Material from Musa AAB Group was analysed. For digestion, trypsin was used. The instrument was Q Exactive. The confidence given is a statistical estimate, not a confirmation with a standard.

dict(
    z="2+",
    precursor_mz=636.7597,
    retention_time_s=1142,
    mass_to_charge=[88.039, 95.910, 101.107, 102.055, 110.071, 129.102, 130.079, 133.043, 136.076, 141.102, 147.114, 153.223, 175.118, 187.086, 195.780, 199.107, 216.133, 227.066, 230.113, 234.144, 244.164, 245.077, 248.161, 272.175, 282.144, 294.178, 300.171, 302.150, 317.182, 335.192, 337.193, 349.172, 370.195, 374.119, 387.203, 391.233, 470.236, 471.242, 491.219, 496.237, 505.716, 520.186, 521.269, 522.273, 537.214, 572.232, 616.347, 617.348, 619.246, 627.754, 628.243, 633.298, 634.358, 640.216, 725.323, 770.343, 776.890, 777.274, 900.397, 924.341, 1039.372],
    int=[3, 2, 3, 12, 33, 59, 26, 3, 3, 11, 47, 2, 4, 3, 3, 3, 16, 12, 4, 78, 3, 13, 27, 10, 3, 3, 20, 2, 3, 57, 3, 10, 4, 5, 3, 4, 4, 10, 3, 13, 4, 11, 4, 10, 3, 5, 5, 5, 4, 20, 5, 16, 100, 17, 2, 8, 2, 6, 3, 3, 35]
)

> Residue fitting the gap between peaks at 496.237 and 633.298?
That is a gap of 137.061, so it matches histidine (H) (residue mass 137.059).

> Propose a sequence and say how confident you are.
[+42.0106]-SDEEHHFDSK
Est. probability: 99%

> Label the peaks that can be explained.
y2 (234.144), y1-18 (129.102), y1 (147.114), b8 (1039.372), immonium H (110.071), prec-18(2+) (627.754), b5 (640.216), y5 (633.298), y2-18 (216.133), y4 (496.237), b2 (245.077), b2-18 (227.066), a1 (102.055), b8(2+) (520.186), y3 (349.172), y6 (770.343), b6 (777.274), b3 (374.119), prec-17(2+) (628.243), y9(2+) (572.232), y8-18(2+) (505.716), b7 (924.341), immonium K (101.107), immonium D (88.039)

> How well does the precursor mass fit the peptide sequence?
By calculation the m/z is 636.7600, which means an error of -0.5 ppm.